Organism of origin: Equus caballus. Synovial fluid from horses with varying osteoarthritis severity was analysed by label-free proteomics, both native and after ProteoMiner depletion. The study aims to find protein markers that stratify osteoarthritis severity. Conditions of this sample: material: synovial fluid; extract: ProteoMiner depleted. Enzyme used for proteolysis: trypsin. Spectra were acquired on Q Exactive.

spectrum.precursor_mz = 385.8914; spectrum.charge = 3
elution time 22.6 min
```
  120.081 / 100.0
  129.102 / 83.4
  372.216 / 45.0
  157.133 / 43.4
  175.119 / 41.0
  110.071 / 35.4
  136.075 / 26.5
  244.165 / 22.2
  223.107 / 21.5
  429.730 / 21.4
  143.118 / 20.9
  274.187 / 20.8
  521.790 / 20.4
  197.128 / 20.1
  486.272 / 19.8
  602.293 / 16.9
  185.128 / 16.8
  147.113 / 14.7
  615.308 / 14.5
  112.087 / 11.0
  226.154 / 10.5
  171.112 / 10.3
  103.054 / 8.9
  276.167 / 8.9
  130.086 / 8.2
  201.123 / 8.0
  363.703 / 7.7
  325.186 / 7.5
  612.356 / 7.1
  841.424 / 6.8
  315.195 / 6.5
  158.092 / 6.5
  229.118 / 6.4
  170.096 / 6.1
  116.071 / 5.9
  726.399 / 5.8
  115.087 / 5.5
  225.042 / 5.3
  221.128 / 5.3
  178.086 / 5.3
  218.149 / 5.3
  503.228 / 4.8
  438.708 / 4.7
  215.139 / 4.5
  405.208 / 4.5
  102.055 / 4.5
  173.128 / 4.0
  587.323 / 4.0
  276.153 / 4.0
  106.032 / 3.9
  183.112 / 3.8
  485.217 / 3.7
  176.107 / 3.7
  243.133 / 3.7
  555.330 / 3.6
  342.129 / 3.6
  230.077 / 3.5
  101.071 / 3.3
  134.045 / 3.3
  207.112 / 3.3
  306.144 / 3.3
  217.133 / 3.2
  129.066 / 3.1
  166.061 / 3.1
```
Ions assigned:
- 175.119: y1 +R
- 315.195: y6^2+
- 372.216: y7^2+ +N
- 429.730: y8^2+ +D
- 486.272: y9^2+ +L
- 521.790: y10^2+ +A
- 185.128: b2 +LA
- 158.092: y1-NH3
- 555.330: y5-NH3
- 612.356: y6-NH3
- 726.399: y7-NH3
- 363.703: y7-NH3^2+
- 841.424: y8-NH3
- 157.133: a2
- 112.087: imm R-NH3
ID: LALDNGGLARR
Posterior probability: 99%
Modifications: none
Formula: C48H86N18O15
Mass error: +0.3 ppm
Share of listed intensity explained: 31%
Cleavages seen: 6 of 10
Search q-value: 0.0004
From protein: Inter-alpha-trypsin inhibitor heavy chain 4 (ITIH4, A0A3Q2H3F6)
Organism: Equus caballus
Observed mass: 1154.652 Da